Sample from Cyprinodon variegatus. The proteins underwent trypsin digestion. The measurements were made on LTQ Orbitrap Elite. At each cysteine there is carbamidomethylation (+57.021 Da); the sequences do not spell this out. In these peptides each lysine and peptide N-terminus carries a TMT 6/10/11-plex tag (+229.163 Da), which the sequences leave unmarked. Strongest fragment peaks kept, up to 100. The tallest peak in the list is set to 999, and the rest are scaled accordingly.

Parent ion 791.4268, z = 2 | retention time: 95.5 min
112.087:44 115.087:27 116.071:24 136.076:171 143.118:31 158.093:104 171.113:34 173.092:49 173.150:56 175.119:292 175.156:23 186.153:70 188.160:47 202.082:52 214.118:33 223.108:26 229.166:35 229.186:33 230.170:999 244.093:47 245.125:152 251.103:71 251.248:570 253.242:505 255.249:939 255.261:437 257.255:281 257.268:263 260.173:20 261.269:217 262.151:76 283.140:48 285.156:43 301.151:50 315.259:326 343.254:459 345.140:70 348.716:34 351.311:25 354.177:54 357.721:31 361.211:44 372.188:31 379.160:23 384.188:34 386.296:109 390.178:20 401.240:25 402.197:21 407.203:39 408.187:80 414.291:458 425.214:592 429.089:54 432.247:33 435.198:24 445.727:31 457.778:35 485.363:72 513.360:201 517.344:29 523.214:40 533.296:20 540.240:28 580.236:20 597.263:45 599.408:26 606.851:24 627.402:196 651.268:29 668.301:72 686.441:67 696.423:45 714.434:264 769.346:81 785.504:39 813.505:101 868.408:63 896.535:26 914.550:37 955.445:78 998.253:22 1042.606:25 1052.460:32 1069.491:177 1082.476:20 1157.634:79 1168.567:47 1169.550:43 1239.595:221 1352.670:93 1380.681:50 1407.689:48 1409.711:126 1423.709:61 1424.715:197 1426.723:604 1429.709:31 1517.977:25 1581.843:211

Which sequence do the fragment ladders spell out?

The precursor sits at m/z 791.4268 with charge 2+, so the neutral mass is 1580.839 Da.

With water plus a proton (19.018) as the starting point, the y ladder from the C-terminus reads:
y1 175.119: +156.101 = R
y2 262.151: +87.032 = S
y3 425.214: +163.063 = Y
y4 540.240: +115.026 = D
y5 597.263: +57.023 = G
y6 668.301: +71.038 = A
y7 769.346: +101.045 = T
y8 868.408: +99.062 = V
y9 955.445: +87.037 = S
y10 1069.491: +114.046 = N
y11 1168.567: +99.076 = V
y12 1239.595: +71.028 = A
From: last y ion; to: whole peptide (MH+); difference: 342.25 = L/I with the terminal +229.16

b series, N-terminal end first, starting from the mass of a proton (1.007):
b1 343.254: +342.247 = L/I with the terminal +229.16
b2 414.291: +71.037 = A
b3 513.360: +99.069 = V
b4 627.402: +114.042 = N
b5 714.434: +87.032 = S
b6 813.505: +99.071 = V
b7 914.550: +101.045 = T
b? 1042.606: +128.056 = a gap that may be Q, or A + G (this step gives no order)
b? 1157.634: +115.028 = D
From the last b ion up to MH+ less water: 406.20 = a stretch that the mass alone does not identify

The spectrum is assigned to LAVNSVTAGDYSR, calculated mass 1580.836 Da. Note that the steps do not separate L from I.

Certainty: secure, 99%
Interpreted peaks: 175.119: y1; 262.151: y2; 425.214: y3; 540.240: y4; 597.263: y5; 668.301: y6; 769.346: y7; 868.408: y8; 955.445: y9; 1069.491: y10; 1168.567: y11; 1239.595: y12; 343.254: b1; 414.291: b2; 513.360: b3; 627.402: b4; 714.434: b5; 813.505: b6; 914.550: b7; 1042.606: b9; 1157.634: b10; 158.093: y1-NH3; 245.125: y2-NH3; 407.203: y3-H2O; 408.187: y3-NH3; 523.214: y4-NH3; 580.236: y5-NH3; 651.268: y6-NH3; 1052.460: y10-NH3; 696.423: b5-H2O; 896.535: b7-H2O; 315.259: a1; 386.296: a2; 485.363: a3; 599.408: a4; 686.441: a5; 785.504: a6; 1581.843: p; 244.093: internal-AGD; 283.140: internal-VNS-H2O; 285.156: internal-AVN; 301.151: internal-VNS; 345.140: internal-TAGD; 372.188: internal-AVNS; 402.197: internal-NSVT; 112.087: Imm-R-NH3; 136.076: Imm-Y; 230.170: cleaved tag